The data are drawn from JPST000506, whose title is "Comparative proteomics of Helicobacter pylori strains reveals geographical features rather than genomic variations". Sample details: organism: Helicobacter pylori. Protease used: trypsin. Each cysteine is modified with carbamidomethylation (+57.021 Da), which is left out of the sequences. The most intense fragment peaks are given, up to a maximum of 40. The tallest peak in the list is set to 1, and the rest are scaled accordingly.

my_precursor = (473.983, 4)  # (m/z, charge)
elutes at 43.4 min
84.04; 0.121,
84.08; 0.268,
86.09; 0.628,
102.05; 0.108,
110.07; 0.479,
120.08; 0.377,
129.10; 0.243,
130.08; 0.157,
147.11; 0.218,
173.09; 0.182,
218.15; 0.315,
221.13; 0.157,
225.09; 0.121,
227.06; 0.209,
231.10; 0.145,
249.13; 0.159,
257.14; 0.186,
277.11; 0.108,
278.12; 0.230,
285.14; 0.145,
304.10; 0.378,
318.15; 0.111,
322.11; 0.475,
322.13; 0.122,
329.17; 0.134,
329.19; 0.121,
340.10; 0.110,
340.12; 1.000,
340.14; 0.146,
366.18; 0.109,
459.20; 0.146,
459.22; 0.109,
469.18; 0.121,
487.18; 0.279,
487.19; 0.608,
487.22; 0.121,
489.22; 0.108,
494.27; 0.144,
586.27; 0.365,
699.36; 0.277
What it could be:
#1 DSHFVILAEDGNTFEAK (90%)
Modifications: none
Elemental formula: C84H125N21O29
Intensity explained: 41%
Cleavages seen: 7 of 16
Precursor neutral mass: 1891.903 Da
Peak assignments:
* 130.08 = y1-17
* 147.11 = y1
* 218.15 = y2
* 322.11 = b3-18
* 329.19 = y3-18
* 340.12 = b3
* 459.20 = a4
* 469.18 = b4-18
* 487.19 = b4
* 494.27 = y4
* 586.27 = b5
* 699.36 = b6